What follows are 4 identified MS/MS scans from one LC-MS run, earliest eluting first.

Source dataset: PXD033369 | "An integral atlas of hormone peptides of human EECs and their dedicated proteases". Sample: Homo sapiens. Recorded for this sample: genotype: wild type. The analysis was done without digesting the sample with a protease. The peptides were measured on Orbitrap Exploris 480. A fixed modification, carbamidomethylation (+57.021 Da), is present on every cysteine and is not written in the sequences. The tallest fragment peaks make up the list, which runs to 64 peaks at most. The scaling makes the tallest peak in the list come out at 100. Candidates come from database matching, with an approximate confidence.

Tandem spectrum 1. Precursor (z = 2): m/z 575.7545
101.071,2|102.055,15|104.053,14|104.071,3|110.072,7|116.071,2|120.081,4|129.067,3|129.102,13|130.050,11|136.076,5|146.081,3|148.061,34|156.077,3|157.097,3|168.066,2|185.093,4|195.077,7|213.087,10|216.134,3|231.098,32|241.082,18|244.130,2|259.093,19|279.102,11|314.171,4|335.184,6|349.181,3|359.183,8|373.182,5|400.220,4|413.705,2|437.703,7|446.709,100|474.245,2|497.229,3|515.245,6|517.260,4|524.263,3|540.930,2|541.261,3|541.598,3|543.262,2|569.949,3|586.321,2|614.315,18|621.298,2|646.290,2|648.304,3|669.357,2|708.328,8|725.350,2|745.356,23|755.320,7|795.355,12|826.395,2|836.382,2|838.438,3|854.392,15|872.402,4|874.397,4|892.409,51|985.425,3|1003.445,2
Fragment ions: {"y1": 148.06, "y2": 279.10, "y5": 621.30, "y6": 708.33, "y7": 795.36, "y8": 892.41, "y8++": 446.71, "b2": 259.09, "b8": 872.40, "b9": 1003.45, "y1-H2O": 130.05, "y8-H2O": 874.40, "y8-H2O++": 437.70, "b2-H2O": 241.08, "b7-H2O": 755.32, "b8-H2O": 854.39, "b9-H2O": 985.43, "a1": 102.06, "a2": 231.10, "int(PS-CO)": 157.10, "int(PS)": 185.09, "int(SK)": 216.13, "int(KD)": 244.13, "int(PSSK)": 400.22, "int(PSSKD)": 515.25, "int(PSSKDV)": 614.32, "Imm-M": 104.05}
Candidate peptides:
- EEPSSKDVME | high

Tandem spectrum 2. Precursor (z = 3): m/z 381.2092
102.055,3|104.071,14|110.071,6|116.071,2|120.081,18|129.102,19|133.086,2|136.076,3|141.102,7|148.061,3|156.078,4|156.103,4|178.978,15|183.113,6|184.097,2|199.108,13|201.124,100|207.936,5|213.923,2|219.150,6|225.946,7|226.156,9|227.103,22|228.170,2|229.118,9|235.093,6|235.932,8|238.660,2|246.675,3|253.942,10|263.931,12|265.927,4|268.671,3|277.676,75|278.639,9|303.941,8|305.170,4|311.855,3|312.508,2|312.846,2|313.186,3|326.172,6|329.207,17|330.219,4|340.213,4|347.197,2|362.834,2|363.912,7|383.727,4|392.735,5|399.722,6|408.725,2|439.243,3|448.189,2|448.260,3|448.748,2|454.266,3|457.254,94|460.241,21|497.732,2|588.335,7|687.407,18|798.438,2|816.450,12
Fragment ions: {"y1": 148.06, "y2": 235.09, "y4": 460.24, "y5": 588.34, "y6": 687.41, "y7": 816.45, "y7++": 408.73, "y8++": 457.25, "y8+++": 305.17, "b2": 229.12, "b3": 326.17, "b8++": 454.27, "y7-H2O": 798.44, "y7-H2O++": 399.72, "a2": 201.12, "int(PE-CO)": 199.11, "int(KP)": 226.16, "int(PE)": 227.10, "int(VK)": 228.17, "int(PKS)": 313.19, "Imm-E": 102.06}
Candidate peptides:
- DLPEVKPKSE | very high

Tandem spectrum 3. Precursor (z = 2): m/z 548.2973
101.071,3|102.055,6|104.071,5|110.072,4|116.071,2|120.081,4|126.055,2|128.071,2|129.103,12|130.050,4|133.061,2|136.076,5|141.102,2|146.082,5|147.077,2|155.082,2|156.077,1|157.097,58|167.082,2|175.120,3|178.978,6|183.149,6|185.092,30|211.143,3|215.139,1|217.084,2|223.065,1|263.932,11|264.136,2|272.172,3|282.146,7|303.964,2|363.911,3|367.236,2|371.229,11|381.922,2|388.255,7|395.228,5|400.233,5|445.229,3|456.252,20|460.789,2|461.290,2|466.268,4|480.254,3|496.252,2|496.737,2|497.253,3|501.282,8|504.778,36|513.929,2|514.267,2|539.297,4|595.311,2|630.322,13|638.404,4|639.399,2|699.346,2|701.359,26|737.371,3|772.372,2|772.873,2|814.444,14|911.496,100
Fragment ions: {"y1": 175.12, "y2": 272.17, "y4": 400.23, "y5": 501.28, "y6": 630.32, "y7": 701.36, "y8": 814.44, "y9": 911.50, "y9++": 456.25, "y10++": 504.78, "b2": 185.09, "b3": 282.15, "b4": 395.23, "b5": 466.27, "b6": 595.31, "b2-H2O": 167.08, "b3-H2O": 264.14, "a2": 157.10, "a4": 367.24, "int(PL-CO)": 183.15, "int(PL)": 211.14, "Imm-E": 102.06}
Candidate peptides:
- SPPLAETGAPR | very high

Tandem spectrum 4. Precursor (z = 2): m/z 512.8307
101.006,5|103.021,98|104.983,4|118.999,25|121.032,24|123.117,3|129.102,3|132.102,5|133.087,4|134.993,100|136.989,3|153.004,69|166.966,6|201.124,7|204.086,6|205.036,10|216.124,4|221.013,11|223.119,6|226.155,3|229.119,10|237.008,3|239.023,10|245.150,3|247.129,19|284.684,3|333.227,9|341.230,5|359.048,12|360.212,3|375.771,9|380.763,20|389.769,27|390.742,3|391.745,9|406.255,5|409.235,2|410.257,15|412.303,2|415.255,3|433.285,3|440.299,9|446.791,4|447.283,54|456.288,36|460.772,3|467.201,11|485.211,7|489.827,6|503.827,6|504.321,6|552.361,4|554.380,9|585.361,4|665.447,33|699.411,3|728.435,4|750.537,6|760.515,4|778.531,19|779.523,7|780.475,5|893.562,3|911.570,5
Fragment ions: {"y1": 132.10, "y2": 247.13, "y3": 360.21, "y5": 585.36, "y8": 911.57, "y8++": 456.29, "b3": 341.23, "b4": 440.30, "b6": 665.45, "b6++": 333.23, "b7": 778.53, "b7++": 389.77, "b8": 893.56, "b8++": 447.28, "y2-H2O": 229.12, "b7-H2O": 760.52, "b7-H2O++": 380.76, "a4": 412.30, "a7": 750.54, "precursor-H2O++": 503.83, "precursor-NH3++": 504.32}
Candidate peptides:
- LARVPKLDL | high